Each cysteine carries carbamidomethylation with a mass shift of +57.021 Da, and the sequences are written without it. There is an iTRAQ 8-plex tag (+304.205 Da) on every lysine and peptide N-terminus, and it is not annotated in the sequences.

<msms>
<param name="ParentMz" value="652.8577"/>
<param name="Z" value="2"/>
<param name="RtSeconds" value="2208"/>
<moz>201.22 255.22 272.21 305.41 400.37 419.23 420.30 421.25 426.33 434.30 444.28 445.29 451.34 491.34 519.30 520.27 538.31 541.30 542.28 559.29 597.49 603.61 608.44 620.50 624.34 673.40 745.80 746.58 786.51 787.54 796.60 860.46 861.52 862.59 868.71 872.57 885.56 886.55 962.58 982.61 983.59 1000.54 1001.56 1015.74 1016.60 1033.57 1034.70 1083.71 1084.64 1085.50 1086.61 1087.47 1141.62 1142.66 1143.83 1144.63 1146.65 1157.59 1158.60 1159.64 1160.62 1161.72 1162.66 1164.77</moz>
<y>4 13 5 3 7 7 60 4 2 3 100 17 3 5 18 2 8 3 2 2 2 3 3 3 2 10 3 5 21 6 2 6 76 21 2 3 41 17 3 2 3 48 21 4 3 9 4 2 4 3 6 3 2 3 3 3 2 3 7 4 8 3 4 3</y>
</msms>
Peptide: DVLNDTAPR
Chance of being right: 99%
Runners-up: none
Chemical formula: C48[13C]7H93N16[15N]O19
Precursor error: -2.3 ppm
Backbone bonds with an ion: 7 of 8
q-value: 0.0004
Precursor neutral mass: 1303.701 Da
Order not fixed by the main ion series: P8-R9
Peaks accounted for: 272.21 (y2); 444.28 (y4); 559.29 (y5); 673.40 (y6); 786.51 (y7); 885.56 (y8); 420.30 (b1); 519.30 (b2); 746.58 (b4); 861.52 (b5); 962.58 (b6); 1033.57 (b7); 255.22 (y2-NH3); 426.33 (y4-H2O); 541.30 (y5-H2O); 491.34 (a2); 421.25 (b1 M+1); 445.29 (y4 M+1); 520.27 (b2 M+1); 787.54 (y7 M+1); 862.59 (b5 M+1); 886.55 (y8 M+1); 1034.70 (b7 M+1)

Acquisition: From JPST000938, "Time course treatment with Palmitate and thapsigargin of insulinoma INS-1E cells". Source species: Rattus rattus. Sample conditions: material: INS-1E insulinoma cells; strain: INS-1E. Protein digestion was performed with trypsin. Acquired on LTQ Orbitrap Velos with CID. MS2 resolution: low (0.5 m/z tolerance).